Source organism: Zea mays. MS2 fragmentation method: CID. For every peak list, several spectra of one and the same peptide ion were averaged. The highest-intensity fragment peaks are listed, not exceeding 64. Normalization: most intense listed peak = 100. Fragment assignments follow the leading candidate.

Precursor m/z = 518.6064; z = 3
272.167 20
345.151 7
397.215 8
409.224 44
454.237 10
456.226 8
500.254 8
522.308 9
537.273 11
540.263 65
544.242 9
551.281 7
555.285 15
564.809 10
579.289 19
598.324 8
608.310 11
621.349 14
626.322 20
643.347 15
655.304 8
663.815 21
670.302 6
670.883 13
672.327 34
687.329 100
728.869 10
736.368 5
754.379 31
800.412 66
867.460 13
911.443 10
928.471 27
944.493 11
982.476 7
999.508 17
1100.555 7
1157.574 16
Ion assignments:
272.17 y2 +PR
409.22 y3 +H
540.26 y4 +M
687.33 y5 +F
800.41 y6 +L
928.47 y7 +Q
999.51 y8 +A
500.25 y8^2
1100.56 y9 +T
1157.57 y10 +G
579.29 y10^2
672.33 y11^2 +W
728.87 y12^2 +L
397.22 b3 +PLW
454.24 b4 +G
555.29 b5 +T
626.32 b6 +A
754.38 b7 +Q
867.46 b8 +L
670.30 y5-NH3
911.44 y7-NH3
456.23 y7-NH3^2
982.48 y8-NH3
663.82 y11-NH3^2
537.27 b5-H2O
608.31 b6-H2O
736.37 b7-H2O
598.32 a6
345.15 int(WGT)
Proposed sequence: PLWGTAQLFMHPR (confidence 99%)
Formula: C73H108N20O16S
Theoretical neutral mass: 1552.7973 Da
Share of listed intensity explained: 87%